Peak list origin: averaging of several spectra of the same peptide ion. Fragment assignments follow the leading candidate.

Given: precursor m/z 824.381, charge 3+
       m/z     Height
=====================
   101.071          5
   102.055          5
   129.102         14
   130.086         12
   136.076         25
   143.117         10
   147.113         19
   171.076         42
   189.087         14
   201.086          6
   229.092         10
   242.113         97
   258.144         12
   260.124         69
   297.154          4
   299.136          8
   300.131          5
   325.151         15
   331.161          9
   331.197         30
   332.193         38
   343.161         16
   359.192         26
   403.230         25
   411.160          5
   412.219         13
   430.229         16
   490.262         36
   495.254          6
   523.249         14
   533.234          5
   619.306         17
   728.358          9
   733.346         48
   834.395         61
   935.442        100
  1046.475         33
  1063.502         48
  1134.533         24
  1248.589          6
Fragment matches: 147.11: y1 +K; 332.19: y3 +GQ; 403.23: y4 +A; 490.26: y5 +S; 619.31: y6 +E; 733.35: y7 +N; 834.40: y8 +T; 935.44: y9 +T; 1063.50: y10 +Q; 1134.53: y11 +A; 1248.59: y12 +N; 189.09: b2 +TS; 260.12: b3 +A; 359.19: b4 +V; 430.23: b5 +A; 129.10: y1-18; 130.09: y1-17; 258.14: y2-17; 1046.48: y10-17; 523.25: y10-18^2; 171.08: b2-18; 242.11: b3-18; 412.22: b5-18; 728.36: b9-18; 331.20: a4; 201.09: internal AE; 229.09: internal NN; 300.13: internal NNA; 331.16: internal QTT; 101.07: imm(Q); 102.06: imm(E); 136.08: imm(Y)
Candidates, best first:
1. TSAVATGSAYAENNAQTTNESAGQK - 0.99
Mods: none | Calculated monoisotopic mass: 2470.1208 Da | Share of listed intensity explained: 93% | Bonds covered: 15 of 24 | From protein: Osmotically-inducible protein Y (osmY, P0AFH8) | Protein's organism: Escherichia coli

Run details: Species sampled: Escherichia coli. The spectra were recorded with HCD fragmentation.